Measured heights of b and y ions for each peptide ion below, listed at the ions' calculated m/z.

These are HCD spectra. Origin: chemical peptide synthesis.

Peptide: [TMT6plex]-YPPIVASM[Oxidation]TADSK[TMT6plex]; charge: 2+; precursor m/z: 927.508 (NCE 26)
376.276	6	y1
393.234	67	b1
463.308	27	y2
490.286	6	b2
578.335	3	y3
649.372	3	y4
682.868	2	y11++
700.423	7	b4
731.395	100	y12++
750.419	3	y5
799.492	7	b5
870.529	4	b6
897.455	2	y6
957.561	1	b7
984.487	4	y7
1055.524	6	y8
1154.592	4	y9
1364.729	5	y11
1391.708	8	b11
1461.782	27	y12
1478.740	1	b12

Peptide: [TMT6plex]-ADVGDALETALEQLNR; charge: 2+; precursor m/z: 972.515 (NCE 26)
175.119	12	y1
289.162	3	y2
301.207	16	b1
402.246	4	y3
416.234	63	b2
515.303	23	b3
530.305	28	y4
572.324	5	b4
659.347	6	y5
687.351	100	b5
758.388	11	b6
772.431	5	y6
843.468	9	y7
871.472	13	b7
944.516	26	y8
1000.515	23	b8
1073.559	13	y9
1101.562	6	b9
1172.600	7	b10
1186.643	7	y10
1257.680	72	y11
1285.684	8	b11
1414.726	17	b12
1429.728	18	y13
1528.797	32	y14
1643.823	10	y15
1769.912	5	b15

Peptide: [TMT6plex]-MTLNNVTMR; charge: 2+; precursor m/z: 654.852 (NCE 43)
175.119	100	y1
306.159	18	y2
361.211	52	b1
407.207	15	y3
424.226	2	y7++
462.258	66	b2
506.276	12	y4
575.342	43	b3
620.318	10	y5
689.385	74	b4
734.361	11	y6
803.428	78	b5
847.445	12	y7
902.497	10	b6
948.493	20	y8
1003.544	5	b7

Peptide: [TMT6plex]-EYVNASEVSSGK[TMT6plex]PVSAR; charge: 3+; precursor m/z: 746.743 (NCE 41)
175.119	56	y1
246.156	4	y2
333.188	17	y3
359.213	86	b1
472.298	7	y7++
515.814	14	y8++
522.276	100	b2
529.309	58	y5
559.330	12	y9++
608.864	37	y10++
621.345	75	b3
673.385	5	y11++
716.901	6	y12++
735.387	85	b4
752.420	12	y13++
806.425	39	b5
809.442	22	y14++
855.459	28	b12++
858.976	17	y15++
886.567	4	y6
893.457	22	b6
940.507	22	y16++
943.589	17	y7
1022.499	48	b7
1030.621	23	y8
1032.554	12	b16++
1117.653	49	y9
1121.568	6	b8
1216.721	23	y10
1345.764	15	y11
1432.796	15	y12
1503.833	14	y13
1617.876	16	y14

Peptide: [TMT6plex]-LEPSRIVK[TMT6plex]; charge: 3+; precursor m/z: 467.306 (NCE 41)
343.254	39	b1
372.768	2	y4++
376.276	62	y1
406.745	22	b5++
463.287	2	b6++
464.811	54	y6++
472.297	100	b2
475.344	61	y2
529.332	5	y7++
569.350	3	b3
588.428	28	y3
656.382	11	b4
928.614	2	y6

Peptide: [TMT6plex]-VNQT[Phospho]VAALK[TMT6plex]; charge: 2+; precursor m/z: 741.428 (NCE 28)
329.239	55	b1
376.276	81	y1
443.282	28	b2
489.360	36	y2
560.397	39	y3
571.340	30	b3
631.434	69	y4
730.502	100	y5
752.354	6	b4
922.460	18	b6
993.497	10	b7
1106.581	16	b8
1153.618	9	y8

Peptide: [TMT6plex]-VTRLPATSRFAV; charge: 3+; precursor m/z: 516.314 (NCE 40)
118.086	17	y1
189.123	13	y2
293.697	100	b3++
329.239	33	b1
336.192	2	y3
350.239	9	b4++
398.766	2	b5++
424.735	10	y8++
430.286	23	b2
434.284	10	b6++
484.808	16	b7++
492.293	4	y4
528.324	18	b8++
559.327	2	y10++
579.325	11	y5
586.387	5	b3
609.851	13	y11++
680.373	28	y6
751.410	32	y7
848.462	58	y8
961.547	10	y9

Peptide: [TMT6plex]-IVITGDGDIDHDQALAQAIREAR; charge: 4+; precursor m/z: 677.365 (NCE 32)
175.119	10	y1
246.156	55	y2
343.254	24	b1
442.323	49	b2
493.599	84	y13+++
531.941	34	y14+++
549.823	11	y10++
555.407	49	b3
569.636	68	y15+++
613.852	49	y11++
626.985	87	y17+++
656.454	30	b4
665.328	49	y18+++
671.365	100	y12++
683.364	13	b11++
684.335	30	y19+++
713.476	17	b5
718.017	14	y20+++
739.895	82	y13++
740.878	41	b12++
797.408	76	y14++
821.101	41	b21+++
828.503	38	b6
840.426	16	b14++
853.950	18	y15++
939.974	11	y17++
1000.551	62	b8
1025.999	14	y19++
1076.522	13	y20++
1228.662	13	b10

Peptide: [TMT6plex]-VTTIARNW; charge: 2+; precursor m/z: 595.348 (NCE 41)
205.097	8	y1
319.140	9	y2
329.239	37	b1
430.286	26	b2
436.282	34	b6++
475.241	6	y3
493.303	8	b7++
531.334	100	b3
546.278	8	y4
644.418	69	b4
659.362	10	y5
715.455	46	b5
760.410	14	y6
861.458	45	y7

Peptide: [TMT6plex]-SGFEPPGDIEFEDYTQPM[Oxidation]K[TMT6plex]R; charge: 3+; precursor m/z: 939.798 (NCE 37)
175.119	13	y1
266.692	5	y2++
317.202	10	b1
374.224	13	b2
388.736	2	y4++
503.289	1	y6++
521.292	30	b3
532.377	3	y2
584.821	8	y7++
642.334	2	y8++
650.335	100	b4
747.387	12	b5
776.465	4	y4
780.390	2	y10++
901.462	4	b7
1016.489	29	b8
1036.004	1	y15++
1084.530	4	y16++
1129.573	6	b9
1168.635	2	y7
1258.615	7	b10
1283.661	1	y8
1322.138	1	b19++
1405.684	1	b11
1534.726	1	b12
1649.753	3	b13

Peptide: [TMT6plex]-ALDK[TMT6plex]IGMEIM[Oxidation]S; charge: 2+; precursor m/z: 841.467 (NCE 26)
253.085	9	y2
301.207	8	b1
366.169	6	y3
414.291	7	b2
500.334	13	b5++
528.845	5	b6++
529.318	42	b3
594.365	16	b7++
658.886	72	b8++
683.274	3	y6
715.428	100	b9++
788.946	79	b10++
796.358	2	y7
886.576	7	b4
999.660	9	b5
1056.682	4	b6
1153.616	25	y8
1268.643	6	y9
1316.765	10	b8
1381.727	6	y10
1429.849	7	b9

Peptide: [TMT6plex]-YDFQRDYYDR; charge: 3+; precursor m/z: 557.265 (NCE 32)
175.119	51	y1
290.146	3	y2
393.234	5	b1
444.204	2	y6++
453.209	10	y3
470.248	7	b5++
508.260	82	b2
527.761	26	b6++
581.767	92	y8++
609.293	14	b7++
616.273	27	y4
639.281	5	y9++
655.329	19	b3
690.825	14	b8++
731.299	23	y5
748.338	100	b9++
783.387	10	b4

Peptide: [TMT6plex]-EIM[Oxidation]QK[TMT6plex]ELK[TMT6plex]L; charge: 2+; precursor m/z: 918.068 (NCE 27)
359.213	16	b1
472.297	12	b2
489.360	21	y2
602.444	23	y3
608.905	5	y6++
617.349	5	b6++
731.486	7	y4
738.965	27	y8++
852.520	100	b8++
1088.744	7	y5
1104.649	5	b5
1233.691	8	b6
1346.775	6	b7